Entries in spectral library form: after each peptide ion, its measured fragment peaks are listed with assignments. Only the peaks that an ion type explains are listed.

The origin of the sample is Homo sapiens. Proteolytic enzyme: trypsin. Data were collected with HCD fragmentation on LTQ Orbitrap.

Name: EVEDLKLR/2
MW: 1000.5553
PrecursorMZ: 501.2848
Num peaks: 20
175.120 23 y(1)+
201.124 87 a(2)+
211.109 18 b(2)-H2O+
227.068 6 ED-H2O internal
229.119 13 b(2)+
245.078 12 ED internal
265.195 14 y(4)++
288.204 20 y(2)+
322.708 10 y(5)++
378.226 27 y(6)-H2O++
387.231 20 y(6)++
416.301 27 y(3)+
436.766 11 y(7)++
455.181 11 b(4)-H2O+
492.282 86 precursor-H2O++
529.385 46 y(4)+
627.387 5 y(5)-NH3+
644.412 50 y(5)+
755.440 13 y(6)-H2O+
773.455 100 y(6)+
Probability: 0.99